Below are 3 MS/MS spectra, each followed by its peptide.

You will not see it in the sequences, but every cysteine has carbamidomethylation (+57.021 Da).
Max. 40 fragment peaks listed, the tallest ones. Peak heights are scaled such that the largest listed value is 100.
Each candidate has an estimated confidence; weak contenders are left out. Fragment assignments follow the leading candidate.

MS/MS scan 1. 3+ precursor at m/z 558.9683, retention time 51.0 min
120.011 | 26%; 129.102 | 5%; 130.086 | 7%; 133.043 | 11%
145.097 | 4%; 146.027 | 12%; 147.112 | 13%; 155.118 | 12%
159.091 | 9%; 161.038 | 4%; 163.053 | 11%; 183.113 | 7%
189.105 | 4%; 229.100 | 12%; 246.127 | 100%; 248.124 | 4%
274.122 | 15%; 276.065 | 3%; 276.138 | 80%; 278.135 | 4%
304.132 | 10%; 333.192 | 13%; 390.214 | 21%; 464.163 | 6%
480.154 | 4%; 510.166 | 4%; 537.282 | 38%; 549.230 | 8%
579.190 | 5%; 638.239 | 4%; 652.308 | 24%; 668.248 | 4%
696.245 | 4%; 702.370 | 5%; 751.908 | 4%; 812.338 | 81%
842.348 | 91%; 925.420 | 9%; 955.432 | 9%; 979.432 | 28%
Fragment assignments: y1 (147.112), y1-NH3 (130.086), y1-H2O (129.102), y12 2+ (702.370), y3 2+ (189.105), y13 2+ (751.908), a2 (145.097)
Candidate peptides:
1. TAVSLLNDLQKDETK - high, 90%
Monoisotopic mass: 1673.8836 Da | Precursor neutral mass: 1673.883 Da

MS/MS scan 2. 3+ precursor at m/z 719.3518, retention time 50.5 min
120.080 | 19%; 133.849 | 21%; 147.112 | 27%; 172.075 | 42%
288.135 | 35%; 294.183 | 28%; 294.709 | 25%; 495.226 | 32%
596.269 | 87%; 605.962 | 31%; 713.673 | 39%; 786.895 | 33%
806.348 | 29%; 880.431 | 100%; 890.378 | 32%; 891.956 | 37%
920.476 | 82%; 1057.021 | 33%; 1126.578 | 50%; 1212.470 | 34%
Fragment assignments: y8 (880.431), y17 2+ (920.476), y10 (1126.578), p-NH3 3+ (713.673), y16 2+ (891.956), y14 2+ (786.895), y2 (294.183), y1 (147.112), immonium F (120.080)
Candidate peptides:
1. DSNGPLAHTHFVAEGEVTFK - high, 90%
Monoisotopic mass: 2155.0334 Da | Precursor neutral mass: 2155.034 Da

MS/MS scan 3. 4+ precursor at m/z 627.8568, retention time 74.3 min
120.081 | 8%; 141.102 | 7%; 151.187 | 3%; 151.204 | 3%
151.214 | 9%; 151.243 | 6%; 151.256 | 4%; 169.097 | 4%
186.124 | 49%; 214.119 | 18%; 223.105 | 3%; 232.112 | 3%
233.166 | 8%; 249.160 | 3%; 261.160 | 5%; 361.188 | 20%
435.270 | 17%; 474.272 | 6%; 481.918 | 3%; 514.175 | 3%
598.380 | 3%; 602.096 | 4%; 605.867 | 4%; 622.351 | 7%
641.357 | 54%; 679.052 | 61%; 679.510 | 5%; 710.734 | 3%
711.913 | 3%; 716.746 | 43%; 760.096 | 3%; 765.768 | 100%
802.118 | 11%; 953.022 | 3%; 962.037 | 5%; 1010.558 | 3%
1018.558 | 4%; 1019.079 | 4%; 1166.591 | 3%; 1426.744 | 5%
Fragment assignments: y21 3+ (765.768), y19 3+ (679.052), y18 3+ (641.357), a2 (186.124), y20 3+ (716.746), b3 (361.188), b2 (214.119), y8 2+ (435.270), internal-FI-CO (233.166), immonium F (120.081), y17 3+ (622.351), b4 (474.272), internal-FI (261.160), y11 2+ (605.867), y18-NH3 2+ (953.022), y5 (598.380), y13 2+ (711.913)
Candidate peptides:
1. NVFIIGATNRPDIIDSAILRPGR - high, 90%
Monoisotopic mass: 2507.3972 Da | Precursor neutral mass: 2507.398 Da

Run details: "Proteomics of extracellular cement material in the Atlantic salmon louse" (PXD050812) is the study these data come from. Sample source (organism): Lepeophtheirus salmonis. Sample conditions: material: cement (egg string material); time: adult female; extract: SDS-PAGE gel band at 100 kDa. For digestion, trypsin was used. The instrument was Orbitrap Eclipse, and the fragmentation method was HCD.